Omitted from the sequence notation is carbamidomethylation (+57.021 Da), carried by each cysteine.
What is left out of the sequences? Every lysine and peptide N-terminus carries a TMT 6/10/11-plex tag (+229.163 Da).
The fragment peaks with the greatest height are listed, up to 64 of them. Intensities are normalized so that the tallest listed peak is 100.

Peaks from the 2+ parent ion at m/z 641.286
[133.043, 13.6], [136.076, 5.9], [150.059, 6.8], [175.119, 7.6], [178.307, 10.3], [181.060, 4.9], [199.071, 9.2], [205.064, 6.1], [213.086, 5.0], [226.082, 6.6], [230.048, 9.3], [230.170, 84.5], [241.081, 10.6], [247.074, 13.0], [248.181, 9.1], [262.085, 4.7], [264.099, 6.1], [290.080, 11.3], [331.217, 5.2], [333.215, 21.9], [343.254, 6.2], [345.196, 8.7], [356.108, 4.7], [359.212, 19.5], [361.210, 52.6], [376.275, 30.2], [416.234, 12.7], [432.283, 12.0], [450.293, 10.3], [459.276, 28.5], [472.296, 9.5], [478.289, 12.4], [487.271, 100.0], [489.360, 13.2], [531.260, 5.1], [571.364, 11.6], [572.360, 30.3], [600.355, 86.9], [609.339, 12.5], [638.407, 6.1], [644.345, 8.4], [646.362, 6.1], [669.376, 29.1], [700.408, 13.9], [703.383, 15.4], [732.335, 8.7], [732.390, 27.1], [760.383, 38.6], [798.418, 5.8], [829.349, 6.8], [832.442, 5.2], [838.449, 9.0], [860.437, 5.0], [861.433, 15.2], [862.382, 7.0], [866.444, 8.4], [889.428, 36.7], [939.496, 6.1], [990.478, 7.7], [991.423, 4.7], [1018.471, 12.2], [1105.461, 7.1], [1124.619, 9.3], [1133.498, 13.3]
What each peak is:
y1 +M	150.059
y2 +N	264.099
b1 +E	359.212
b2 +G	416.234
b3 +A	487.271
b4 +L	600.355
b5 +C	760.383
b6 +E	889.428
b7 +E	1018.471
y2-NH3	247.074
a1	331.217
a3	459.276
a4	572.360
a5	732.390
a6	861.433
a7	990.478
imm(C(cam))	133.043
whole tag	230.170
Peptide: EGALCEENM
Chance of being right: 99%
Mods: only the fixed ones
Explained intensity: 53%
Bond coverage: 8 of 8
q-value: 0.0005
Source protein: Elongation factor 2 (Eef2, P58252)
Residues: 689-697
Taxon: Mus musculus
Neutral mass: 1280.557 Da

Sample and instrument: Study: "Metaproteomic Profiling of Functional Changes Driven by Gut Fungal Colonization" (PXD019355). Species sampled: Mus musculus. Sample details: material: jejunal tissue. Proteins were digested with trypsin. Mass spectrometer Orbitrap Fusion Lumos, fragmentation HCD.